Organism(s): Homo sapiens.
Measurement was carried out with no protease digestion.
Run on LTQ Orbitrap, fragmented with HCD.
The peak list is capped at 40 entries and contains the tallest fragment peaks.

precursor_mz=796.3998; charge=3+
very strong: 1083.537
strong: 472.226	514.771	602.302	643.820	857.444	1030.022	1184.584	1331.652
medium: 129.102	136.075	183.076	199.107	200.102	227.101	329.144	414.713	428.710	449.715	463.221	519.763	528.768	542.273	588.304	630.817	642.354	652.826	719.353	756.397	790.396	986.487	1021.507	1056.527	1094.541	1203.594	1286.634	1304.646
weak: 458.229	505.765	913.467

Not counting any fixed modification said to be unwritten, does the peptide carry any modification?
No modifications to list.

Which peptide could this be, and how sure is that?
AQEPHRHSIFTPETNPRAGLE
Est. probability: 0.99
Other contenders: none

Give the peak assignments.
642.354 (y(6)) | 756.397 (y(7)) | 857.444 (y(8)) | 986.487 (y(9)) | 1083.537 (y(10)) | 542.273 (y(10)++) | 1184.584 (y(11)) | 1331.652 (y(12)) | 1030.022 (y(18)++) | 1094.541 (y(19)++) | 200.102 (b(2)) | 329.144 (b(3)) | 719.353 (b(6)) | 428.710 (b(7)++) | 472.226 (b(8)++) | 1056.527 (b(9)) | 528.768 (b(9)++) | 1203.594 (b(10)) | 602.302 (b(10)++) | 1304.646 (b(11)) | 652.826 (b(11)++) | 1021.507 (y(18)-NH3++) | 183.076 (b(2)-NH3) | 463.221 (b(8)-H2O++) | 519.763 (b(9)-H2O++) | 1286.634 (b(11)-H2O) | 643.820 (b(11)-H2O++) | 790.396 (parent-H2O+++) | 199.107 (TP internal) | 227.101 (EP internal)

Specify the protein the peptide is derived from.
Plasminogen (PLG, P00747), residues 507 to 527.

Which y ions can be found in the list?
y6, y7, y8, y9, y10, y11, y12, y18 and y19.